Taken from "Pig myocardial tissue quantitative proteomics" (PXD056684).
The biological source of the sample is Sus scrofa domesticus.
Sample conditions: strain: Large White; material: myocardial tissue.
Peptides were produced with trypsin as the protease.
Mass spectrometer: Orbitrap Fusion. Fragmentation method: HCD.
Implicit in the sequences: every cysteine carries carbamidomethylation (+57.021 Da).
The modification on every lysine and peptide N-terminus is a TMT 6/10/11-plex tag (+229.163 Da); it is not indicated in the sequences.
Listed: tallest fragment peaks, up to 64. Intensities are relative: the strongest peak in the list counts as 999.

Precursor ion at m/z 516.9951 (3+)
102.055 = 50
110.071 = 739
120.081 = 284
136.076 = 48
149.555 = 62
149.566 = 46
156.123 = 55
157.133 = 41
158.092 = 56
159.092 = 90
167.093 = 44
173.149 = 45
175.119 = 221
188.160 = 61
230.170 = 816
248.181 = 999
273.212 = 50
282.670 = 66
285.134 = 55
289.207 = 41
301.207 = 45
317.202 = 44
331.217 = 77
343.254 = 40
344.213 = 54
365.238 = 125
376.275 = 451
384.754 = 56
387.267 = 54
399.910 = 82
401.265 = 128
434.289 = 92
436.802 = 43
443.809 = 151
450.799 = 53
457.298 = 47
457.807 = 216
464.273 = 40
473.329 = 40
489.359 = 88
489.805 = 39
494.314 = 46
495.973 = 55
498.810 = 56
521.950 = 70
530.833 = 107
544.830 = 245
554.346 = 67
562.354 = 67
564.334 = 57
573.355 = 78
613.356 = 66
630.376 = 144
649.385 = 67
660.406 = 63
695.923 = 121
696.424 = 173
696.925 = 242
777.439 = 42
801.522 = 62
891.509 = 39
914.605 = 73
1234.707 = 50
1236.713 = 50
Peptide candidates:
  AKLESWK, probability 0.90
Chemical formula: C64[13C]12H124N13[15N]3O17 | Calculated monoisotopic mass: 1547.9644 Da | Intensity explained: 23% | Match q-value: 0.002
What each peak is: 102.06 [immonium E]; 159.09 [immonium W]; 230.17 [tag ion]; 273.21 [a(1)]; 301.21 [b(1)]; 376.28 [y(1)]; 450.80 [b(4)^2]; 494.31 [b(5)^2]; 562.35 [y(2)]; 649.39 [y(3)]; 891.51 [y(5)]